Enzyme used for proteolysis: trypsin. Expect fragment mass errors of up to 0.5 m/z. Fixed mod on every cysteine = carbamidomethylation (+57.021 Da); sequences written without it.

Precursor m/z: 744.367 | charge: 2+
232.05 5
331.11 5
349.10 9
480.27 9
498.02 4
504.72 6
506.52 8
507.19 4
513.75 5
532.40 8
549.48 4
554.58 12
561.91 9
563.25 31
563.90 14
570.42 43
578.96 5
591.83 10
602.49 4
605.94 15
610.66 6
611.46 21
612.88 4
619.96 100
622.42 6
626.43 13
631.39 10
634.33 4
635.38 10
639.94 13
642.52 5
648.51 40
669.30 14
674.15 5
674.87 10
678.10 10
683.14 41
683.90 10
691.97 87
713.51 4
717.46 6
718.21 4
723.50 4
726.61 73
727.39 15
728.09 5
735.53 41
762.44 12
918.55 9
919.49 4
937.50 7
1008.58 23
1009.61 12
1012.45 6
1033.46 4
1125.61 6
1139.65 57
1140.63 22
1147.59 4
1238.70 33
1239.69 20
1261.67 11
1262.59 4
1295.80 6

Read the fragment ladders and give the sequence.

The precursor's neutral mass is 1486.719 Da, given m/z 744.367 and charge 2+.

y ladder from the C-terminus, baseline water + proton = 19.018:
y? 480.27: +461.25 = a gap, left open
y? 762.44: +282.17 = a gap, left open
y? 918.55: +156.11 = R
y? 1033.46: +114.91 = D
y? 1147.59: +114.13 = N
y? 1261.67: +114.08 = N
What is left from the last y ion to MH+: 226.06 = a gap that may be E + P, or L/I + L/I (this step gives no order)

The b ladder begins at 1.007 (a proton) and is read from the N-terminus:
b? 570.42: +569.41 = a gap, left open
b? 726.61: +156.19 = R
b? 937.50: +210.89 = a gap that may be N + P (this step gives no order)
b? 1008.58: +71.08 = A
b? 1139.65: +131.07 = M
b? 1238.70: +99.05 = V
b? 1295.80: +57.10 = G
Subtract the last b ion from the whole peptide (MH+, less water): 173.92 = a gap consistent with S + S

The steps fix {226.06}NNDR{210.89}AMVG{173.92}, where a mass stands for residues that they leave open.

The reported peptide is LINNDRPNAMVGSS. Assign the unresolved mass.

226.06: LI, 226.168 by calculation
210.89: PN, 211.096 by calculation
173.92: SS, 174.064 by calculation
The peptide's calculated mass is 1486.720 Da.

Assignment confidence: 99%
Ions assigned: b11^2+ = 619.96, b13^2+ = 691.97, b6 = 726.61, b10 = 1139.65, b5 = 570.42, parent-18^2+ = 735.53, b12^2+ = 648.51, b11 = 1238.70, b9 = 1008.58, b10 M+1 = 1140.63, b11 M+1 = 1239.69, b9 M+1 = 1009.61, y8 = 762.44, y12 = 1261.67, y12^2+ = 631.39, y9 = 918.55, y5 = 480.27, b8 = 937.50, y12-18^2+ = 622.42, b12 = 1295.80, y12 M+1 = 1262.59, y11 = 1147.59, y10 = 1033.46